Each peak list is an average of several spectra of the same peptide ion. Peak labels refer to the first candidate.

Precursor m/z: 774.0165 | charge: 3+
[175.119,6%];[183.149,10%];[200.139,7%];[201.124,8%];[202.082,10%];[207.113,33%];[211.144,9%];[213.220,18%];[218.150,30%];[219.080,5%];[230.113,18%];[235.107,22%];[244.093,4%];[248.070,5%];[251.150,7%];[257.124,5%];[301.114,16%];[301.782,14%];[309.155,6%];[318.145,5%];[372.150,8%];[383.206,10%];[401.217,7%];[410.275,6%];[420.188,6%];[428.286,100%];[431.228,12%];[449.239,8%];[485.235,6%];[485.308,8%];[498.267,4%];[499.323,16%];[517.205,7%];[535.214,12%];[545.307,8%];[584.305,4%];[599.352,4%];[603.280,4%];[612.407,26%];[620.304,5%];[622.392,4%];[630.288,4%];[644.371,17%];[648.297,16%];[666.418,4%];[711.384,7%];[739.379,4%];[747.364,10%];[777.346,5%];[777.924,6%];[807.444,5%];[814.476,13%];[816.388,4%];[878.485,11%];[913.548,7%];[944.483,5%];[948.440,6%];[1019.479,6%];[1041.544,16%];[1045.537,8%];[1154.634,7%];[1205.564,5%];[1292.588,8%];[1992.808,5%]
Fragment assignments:
ion	m/z
y_2	218.150
y_4	428.286
y_5	499.323
y_6	612.407
b_2	235.107
b_4	420.188
b_5	535.214
b_6	648.297
b_7	747.364
b_9	948.440
b_10	1019.479
y_2-H2O	200.139
y_2-NH3	201.124
y_4-H2O	410.275
b_5-H2O	517.205
b_6-H2O	630.288
b_8-H2O	816.388
a_2	207.113
a_6	620.304
int(PL-CO)	183.149
int(SN)	202.082
int(PL)	211.144
int(QD)	244.093
int(AGQ)	257.124
int(GQD)	301.114
int(AGQD)	372.150
First choice: YAGQDIVSNASCTT(ph)NCLAPLAK [0.45]; alternatively YAGQDIVSNASCT(ph)TNCLAPLAK [0.40]; alternatively YAGQDIVSNAS(ph)CTTNCLAPLAK [0.10]
Source protein: Glyceraldehyde-3-phosphate dehydrogenase A (gapA, P0A9B2) | Location: 139-160 | Species: Escherichia coli

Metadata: Species sampled: Escherichia coli. Dissociation method: HCD.